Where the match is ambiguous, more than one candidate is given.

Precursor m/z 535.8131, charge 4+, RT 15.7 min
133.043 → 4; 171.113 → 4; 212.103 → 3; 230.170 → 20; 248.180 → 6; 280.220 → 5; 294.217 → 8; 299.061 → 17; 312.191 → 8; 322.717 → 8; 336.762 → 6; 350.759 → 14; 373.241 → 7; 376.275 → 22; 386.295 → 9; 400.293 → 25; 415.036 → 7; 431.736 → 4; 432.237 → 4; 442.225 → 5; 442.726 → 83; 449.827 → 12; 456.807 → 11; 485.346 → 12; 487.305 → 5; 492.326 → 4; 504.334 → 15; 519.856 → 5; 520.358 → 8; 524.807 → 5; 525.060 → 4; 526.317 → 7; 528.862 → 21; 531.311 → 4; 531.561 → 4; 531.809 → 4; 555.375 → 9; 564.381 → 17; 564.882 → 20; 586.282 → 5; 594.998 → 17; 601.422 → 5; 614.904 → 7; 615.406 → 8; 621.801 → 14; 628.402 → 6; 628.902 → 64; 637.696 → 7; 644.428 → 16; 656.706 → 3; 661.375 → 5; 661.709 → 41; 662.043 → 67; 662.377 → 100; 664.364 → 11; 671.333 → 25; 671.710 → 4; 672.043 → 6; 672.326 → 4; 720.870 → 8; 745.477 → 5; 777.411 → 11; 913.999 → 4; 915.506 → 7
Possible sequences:
* [+229.1629]-K[+229.1629]LVVASAEPTC[+57.0215]QK[+229.1629] with a sodium ion in place of a proton (+21.982 Da) (unlocalised) (confidence 0.90)
Matched peaks: [(376.28, "y1"), (504.33, "y2"), (664.36, "y3"), (431.74, "y5^2"), (586.28, "y8^2"), (621.80, "y9^2"), (671.33, "y10^2"), (720.87, "y11^2"), (777.41, "y12^2"), (294.22, "b1^2"), (350.76, "b2^2"), (400.29, "b3^2"), (449.83, "b4^2"), (485.35, "b5^2"), (528.86, "b6^2"), (564.38, "b7^2"), (487.31, "y2-NH3"), (519.86, "b6-H2O^2"), (555.38, "b7-H2O^2"), (531.31, "precursor-H2O^4"), (531.56, "precursor-NH3^4"), (133.04, "imm C(cam)"), (230.17, "whole tag"), (432.24, "y5^2 13C"), (531.81, "precursor-NH3^4 13C"), (564.88, "b7^2 13C")]

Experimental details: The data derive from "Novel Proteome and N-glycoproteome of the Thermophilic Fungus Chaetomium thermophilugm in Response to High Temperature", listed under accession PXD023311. This one is from Thermochaetoides thermophila. Experimental condition: strain: CGMCC 3.17990; material: mycelium; medium: CCM medium; time: 3 days growth; temperature: 30, 50 and 55 °C mixed in one TMT set; fraction: 18. Proteins were subjected to digestion with trypsin. MS/MS on Q Exactive Plus, fragmentation by HCD.